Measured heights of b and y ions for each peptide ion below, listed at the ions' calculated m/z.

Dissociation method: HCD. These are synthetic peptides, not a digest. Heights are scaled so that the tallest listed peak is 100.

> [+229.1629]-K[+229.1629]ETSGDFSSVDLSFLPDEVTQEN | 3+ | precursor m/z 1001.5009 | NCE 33
133.061 8 y1
262.103 6 y2
390.162 5 y3
491.210 7 y4
538.803 16 b6(2+)
587.428 3 b1
612.337 4 b7(2+)
655.853 8 b8(2+)
699.369 15 b9(2+)
748.904 16 b10(2+)
806.417 100 b11(2+)
862.959 41 b12(2+)
906.475 49 b13(2+)
931.400 12 y8
980.009 17 b14(2+)
1036.551 20 b15(2+)
1076.599 6 b6
1207.112 3 b18(2+)

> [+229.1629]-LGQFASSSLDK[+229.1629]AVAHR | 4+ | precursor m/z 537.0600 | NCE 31
175.119 14 y1
343.254 4 b1
383.215 8 y3
400.276 5 b2
409.245 1 y9(3+)
438.256 3 y10(3+)
455.793 15 y6(2+)
467.267 3 y11(3+)
482.283 6 y4
513.306 26 y7(2+)
528.334 70 b3
553.320 9 y5
569.848 19 y8(2+)
613.364 35 y9(2+)
656.880 37 y10(2+)
675.403 47 b4
700.396 100 y11(2+)
735.915 24 y12(2+)
746.440 16 b5
809.449 4 y13(2+)
833.472 5 b6
920.504 2 b7

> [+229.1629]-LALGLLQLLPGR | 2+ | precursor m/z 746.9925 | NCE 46
175.119 48 y1
232.140 5 y2
329.193 67 y3
343.254 78 b1
414.291 71 b2
442.277 17 y4
527.375 32 b3
540.350 3 y10(2+)
555.361 11 y5
584.397 93 b4
683.420 7 y6
697.481 100 b5
796.504 9 y7
810.565 46 b6
909.588 3 y8
938.624 29 b7
966.609 15 y9
1051.708 3 b8
1079.693 10 y10
1150.731 16 y11

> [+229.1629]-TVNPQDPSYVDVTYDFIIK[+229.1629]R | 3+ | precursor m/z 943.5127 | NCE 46
175.119 25 y1
331.218 78 b1
430.286 50 b2
453.310 10 y5(2+)
532.377 6 y2
544.329 100 b3
641.382 3 b4
645.461 7 y3
758.545 3 y4
769.441 10 b5
884.468 38 b6
905.613 26 y5
1020.640 3 y6
1068.552 3 b8
1183.704 5 y7
1284.751 5 y8
1383.820 5 y9

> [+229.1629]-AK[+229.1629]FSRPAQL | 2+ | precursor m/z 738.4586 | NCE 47
132.102 11 y1
260.160 21 y2
301.207 100 b1
331.198 7 y3
428.250 29 y4
446.786 31 b4(2+)
524.837 18 b5(2+)
573.363 7 b6(2+)
584.352 16 y5
608.882 13 b7(2+)
658.465 41 b2
671.383 16 y6
805.534 16 b3
818.452 16 y7
892.566 20 b4
1175.710 10 y8

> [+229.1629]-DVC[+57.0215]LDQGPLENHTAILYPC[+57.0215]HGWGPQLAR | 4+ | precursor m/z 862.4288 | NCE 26
511.270 33 y9(2+)
639.812 100 y11(2+)
641.373 33 y6
721.343 17 y12(2+)
804.388 33 b12(2+)
810.743 33 y21(3+)
827.452 33 y7
829.750 33 y22(3+)
832.407 50 b5
854.912 17 b13(2+)
855.081 33 b20(3+)
869.946 33 y15(2+)
874.088 50 b21(3+)
884.474 67 y8
890.430 17 b14(2+)
920.470 33 y16(2+)
946.972 50 b15(2+)
960.466 17 b6
1003.514 50 b16(2+)
1017.487 33 b7
1021.533 17 y9
1085.046 50 b17(2+)

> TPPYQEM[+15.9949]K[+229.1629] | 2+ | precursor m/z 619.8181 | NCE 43
199.108 59 b2
296.160 35 b3
376.276 100 y1
520.768 18 y6(2+)
523.311 24 y2
569.294 37 y7(2+)
652.354 47 y3
780.412 24 y4
943.476 16 y5
1040.528 27 y6

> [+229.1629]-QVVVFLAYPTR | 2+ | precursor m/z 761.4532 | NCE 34
175.119 35 y1
358.229 100 b1
373.219 25 y3
457.297 63 b2
536.283 15 y4
556.366 50 b3
607.320 11 y5
655.434 43 b4
720.404 13 y6
802.502 36 b5
867.472 26 y7
915.586 22 b6
966.541 27 y8
986.624 35 b7
1065.609 34 y9
1149.687 13 b8
1164.678 35 y10
1347.787 4 b10

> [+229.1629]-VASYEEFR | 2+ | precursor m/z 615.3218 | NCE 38
175.119 62 y1
322.187 100 y2
329.239 38 b1
400.276 22 b2
451.230 19 y3
487.308 32 b3
580.273 2 y4
650.371 24 b4
743.336 4 y5
779.414 40 b5
830.368 8 y6
901.405 23 y7
908.456 32 b6

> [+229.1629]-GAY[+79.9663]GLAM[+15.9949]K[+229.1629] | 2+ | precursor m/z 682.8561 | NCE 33
287.192 79 b1
358.229 52 b2
376.276 100 y1
523.311 26 y2
594.348 28 y3
601.258 25 b3
658.280 15 b4
707.432 5 y4
764.454 9 y5
771.364 28 b5
842.401 31 b6
989.436 8 b7

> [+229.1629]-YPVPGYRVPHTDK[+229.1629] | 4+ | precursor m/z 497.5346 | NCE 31
296.679 5 y3(2+)
376.276 27 y1
393.234 78 b1
413.735 1 y5(2+)
465.929 8 b10(3+)
466.928 27 y10(3+)
490.286 9 b2
491.303 23 y2
499.612 5 b11(3+)
499.951 4 y11(3+)
531.800 6 b7(2+)
532.302 5 y12(3+)
537.954 6 b12(3+)
581.335 21 b8(2+)
589.355 29 b3
592.350 27 y3
622.851 3 y8(2+)
629.861 9 b9(2+)
651.362 18 y9(2+)
698.390 15 b10(2+)
699.888 100 y10(2+)
729.409 1 y4
797.949 1 y12(2+)
826.462 4 y5

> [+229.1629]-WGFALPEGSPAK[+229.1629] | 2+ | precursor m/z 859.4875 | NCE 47
376.276 72 y1
416.250 55 b1
447.313 13 y2
473.271 90 b2
544.366 52 y3
620.339 100 b3
631.398 8 y4
688.419 12 y5
691.377 58 b4
804.461 12 b5
817.462 3 y6
914.514 10 y7
1030.556 1 b7

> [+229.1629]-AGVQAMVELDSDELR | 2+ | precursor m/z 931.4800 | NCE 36
175.119 50 y1
288.203 63 y2
417.246 67 y3
457.297 26 b3
532.273 5 y4
585.356 32 b4
619.305 100 y5
656.393 38 b5
734.332 7 y6
787.433 32 b6
847.416 17 y7
886.502 19 b7
976.458 8 y8
1015.544 20 b8
1075.527 5 y9
1128.628 4 b9
1206.567 6 y10
1243.655 11 b10
1277.604 7 y11
1405.663 2 y12
1445.714 4 b12
1574.757 1 b13

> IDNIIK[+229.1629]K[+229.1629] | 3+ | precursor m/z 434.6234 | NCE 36
229.118 25 b2
343.161 19 b3
367.270 53 y2(2+)
376.276 32 y1
423.812 100 y3(2+)
456.245 2 b4
480.355 27 y4(2+)
537.376 67 y5(2+)
594.889 66 y6(2+)
733.534 5 y2
846.618 4 y3